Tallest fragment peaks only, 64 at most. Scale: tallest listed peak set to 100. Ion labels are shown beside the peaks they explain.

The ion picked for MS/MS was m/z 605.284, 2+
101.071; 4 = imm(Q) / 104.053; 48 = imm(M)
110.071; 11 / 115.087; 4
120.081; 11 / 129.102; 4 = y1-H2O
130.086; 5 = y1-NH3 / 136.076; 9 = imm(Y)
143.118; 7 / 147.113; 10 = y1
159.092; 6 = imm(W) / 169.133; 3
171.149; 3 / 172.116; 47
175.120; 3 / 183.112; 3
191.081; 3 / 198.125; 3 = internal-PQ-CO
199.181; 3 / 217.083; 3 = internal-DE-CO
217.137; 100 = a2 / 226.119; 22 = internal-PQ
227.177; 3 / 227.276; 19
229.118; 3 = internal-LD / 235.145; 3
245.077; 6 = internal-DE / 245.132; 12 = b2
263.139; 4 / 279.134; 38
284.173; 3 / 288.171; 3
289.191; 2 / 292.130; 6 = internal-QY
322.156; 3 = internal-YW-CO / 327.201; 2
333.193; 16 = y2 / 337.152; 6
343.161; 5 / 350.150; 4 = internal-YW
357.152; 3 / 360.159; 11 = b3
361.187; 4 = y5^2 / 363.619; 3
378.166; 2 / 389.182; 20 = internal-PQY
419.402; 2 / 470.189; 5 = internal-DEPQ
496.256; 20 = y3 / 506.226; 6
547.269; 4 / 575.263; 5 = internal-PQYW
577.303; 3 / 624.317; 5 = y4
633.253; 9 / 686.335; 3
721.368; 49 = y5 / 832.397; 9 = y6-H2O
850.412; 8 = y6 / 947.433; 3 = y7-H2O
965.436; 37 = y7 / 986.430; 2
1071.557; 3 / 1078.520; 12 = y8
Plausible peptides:
- MLDEPQYWK, almost certain, 99%
PTMs: none; Chemical formula: C56H80N12O16S; Theoretical neutral mass: 1208.5536 Da; Bond coverage: 8 of 8; Termini: one end was not made by the enzyme; Residues whose order the peaks leave open: none

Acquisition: Protein cleavage by trypsin. Precursors were fragmented using HCD.